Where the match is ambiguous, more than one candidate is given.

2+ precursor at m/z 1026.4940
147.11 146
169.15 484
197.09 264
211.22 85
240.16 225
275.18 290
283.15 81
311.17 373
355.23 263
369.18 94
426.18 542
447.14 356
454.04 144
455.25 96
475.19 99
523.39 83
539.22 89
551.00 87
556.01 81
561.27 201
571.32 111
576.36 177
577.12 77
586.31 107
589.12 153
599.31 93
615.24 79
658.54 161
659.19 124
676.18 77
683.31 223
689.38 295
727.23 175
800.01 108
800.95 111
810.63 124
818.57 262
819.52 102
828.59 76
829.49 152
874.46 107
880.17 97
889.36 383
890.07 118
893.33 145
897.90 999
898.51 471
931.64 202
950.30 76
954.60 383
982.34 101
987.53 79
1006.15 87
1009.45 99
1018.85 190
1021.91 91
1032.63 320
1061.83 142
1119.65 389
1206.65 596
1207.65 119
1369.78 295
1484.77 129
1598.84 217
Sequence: (carb)-TLPVNDYSSTIELEGDGAK
Conf.: 0.65
Marked peaks:
y1: 147.11
b2-H2O: 240.16
y3: 275.18
b3: 355.23
y5: 447.14
y6: 576.36
b6: 683.31
y7: 689.38
y15^2: 800.01
y8: 818.57
y8 13C: 819.52
b7-H2O: 828.59
b7-NH3: 829.49
y17^2: 897.90
y9: 931.64
y18^2: 954.60
y10: 1032.63
y11: 1119.65
y12: 1206.65
y12 13C: 1207.65
y13: 1369.78
y14: 1484.77
y15: 1598.84

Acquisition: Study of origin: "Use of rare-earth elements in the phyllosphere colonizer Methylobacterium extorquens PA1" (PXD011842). Organism: Methylorubrum extorquens PA1. Sample details: strain: PA1; material: bacterial cells. Protease: trypsin. These are HCD spectra acquired on Orbitrap Fusion. MS2 resolution: low (0.5 m/z tolerance).